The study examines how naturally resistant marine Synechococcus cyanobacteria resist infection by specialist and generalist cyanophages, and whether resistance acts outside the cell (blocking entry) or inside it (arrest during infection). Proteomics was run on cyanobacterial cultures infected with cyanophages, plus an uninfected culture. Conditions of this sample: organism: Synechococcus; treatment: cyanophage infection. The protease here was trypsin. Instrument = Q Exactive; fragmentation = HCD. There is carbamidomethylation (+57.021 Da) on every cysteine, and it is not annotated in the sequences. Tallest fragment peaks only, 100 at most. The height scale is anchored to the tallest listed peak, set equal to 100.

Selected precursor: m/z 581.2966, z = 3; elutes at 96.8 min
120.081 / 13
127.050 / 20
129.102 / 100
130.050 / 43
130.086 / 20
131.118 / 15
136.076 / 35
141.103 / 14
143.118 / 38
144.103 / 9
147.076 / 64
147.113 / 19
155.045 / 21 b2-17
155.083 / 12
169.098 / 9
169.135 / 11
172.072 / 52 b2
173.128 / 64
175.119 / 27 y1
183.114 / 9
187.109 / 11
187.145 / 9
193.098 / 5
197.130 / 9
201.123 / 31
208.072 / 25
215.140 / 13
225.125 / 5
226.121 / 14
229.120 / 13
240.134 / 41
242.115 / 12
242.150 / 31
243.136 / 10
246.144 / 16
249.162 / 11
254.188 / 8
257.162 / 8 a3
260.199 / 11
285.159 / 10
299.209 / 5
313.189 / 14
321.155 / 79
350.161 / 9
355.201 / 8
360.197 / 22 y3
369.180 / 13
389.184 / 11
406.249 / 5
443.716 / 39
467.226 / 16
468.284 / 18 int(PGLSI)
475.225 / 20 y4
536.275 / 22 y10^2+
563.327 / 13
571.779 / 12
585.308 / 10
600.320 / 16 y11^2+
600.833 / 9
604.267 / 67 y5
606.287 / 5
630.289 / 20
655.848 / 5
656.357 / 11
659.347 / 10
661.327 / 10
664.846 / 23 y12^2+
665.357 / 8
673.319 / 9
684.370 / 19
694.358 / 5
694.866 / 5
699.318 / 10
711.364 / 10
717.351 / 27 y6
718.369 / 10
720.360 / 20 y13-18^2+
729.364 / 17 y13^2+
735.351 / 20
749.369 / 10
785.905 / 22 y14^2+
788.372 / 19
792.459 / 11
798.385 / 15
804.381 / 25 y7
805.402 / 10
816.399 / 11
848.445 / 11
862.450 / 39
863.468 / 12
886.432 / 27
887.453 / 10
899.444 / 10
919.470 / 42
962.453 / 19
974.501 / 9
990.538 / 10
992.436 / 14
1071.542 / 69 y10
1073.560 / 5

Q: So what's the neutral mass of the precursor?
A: Neutral mass = 3 × (m/z − 1.00728) = 1740.868 Da.

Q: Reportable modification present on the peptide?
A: No.

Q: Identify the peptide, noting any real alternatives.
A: GNLEEKPGLSIEDNAR (99%)

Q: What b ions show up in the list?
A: b2.

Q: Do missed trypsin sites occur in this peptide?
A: No.